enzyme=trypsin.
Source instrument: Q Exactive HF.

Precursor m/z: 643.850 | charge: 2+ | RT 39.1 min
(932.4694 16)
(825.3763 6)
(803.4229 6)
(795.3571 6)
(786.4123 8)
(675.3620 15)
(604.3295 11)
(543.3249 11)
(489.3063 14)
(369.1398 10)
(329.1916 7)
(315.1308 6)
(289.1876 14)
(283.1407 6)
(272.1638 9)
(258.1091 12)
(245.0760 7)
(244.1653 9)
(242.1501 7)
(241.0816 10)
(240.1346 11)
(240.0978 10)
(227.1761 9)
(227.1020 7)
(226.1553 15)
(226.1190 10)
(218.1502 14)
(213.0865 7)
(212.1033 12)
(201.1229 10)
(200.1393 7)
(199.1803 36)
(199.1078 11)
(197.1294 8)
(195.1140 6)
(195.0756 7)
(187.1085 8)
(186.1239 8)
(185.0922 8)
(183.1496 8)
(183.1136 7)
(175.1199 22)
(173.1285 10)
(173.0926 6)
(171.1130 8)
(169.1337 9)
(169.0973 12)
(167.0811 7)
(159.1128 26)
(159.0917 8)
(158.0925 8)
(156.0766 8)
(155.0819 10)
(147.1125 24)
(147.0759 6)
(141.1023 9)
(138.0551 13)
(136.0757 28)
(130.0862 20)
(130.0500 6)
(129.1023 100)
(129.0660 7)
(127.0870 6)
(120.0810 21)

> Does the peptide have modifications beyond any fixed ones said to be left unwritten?
The answer is no.

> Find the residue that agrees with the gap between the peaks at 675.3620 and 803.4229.
It works out to 128.0609, which fits glutamine (Q) (residue mass 128.0586).

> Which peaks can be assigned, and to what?
147.1125 -> y1 +K; 218.1502 -> y2 +A; 289.1876 -> y3 +A; 489.3063 -> y5 +SL; 604.3295 -> y6 +D; 675.3620 -> y7 +A; 803.4229 -> y8 +Q; 932.4694 -> y9 +E; 227.1761 -> b2 +LL; 129.1023 -> y1-H2O; 130.0862 -> y1-NH3; 200.1393 -> y2-H2O; 201.1229 -> y2-NH3; 272.1638 -> y3-NH3; 199.1803 -> a2; 315.1308 -> int QAD

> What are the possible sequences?
LLQEQADSLAAK, firm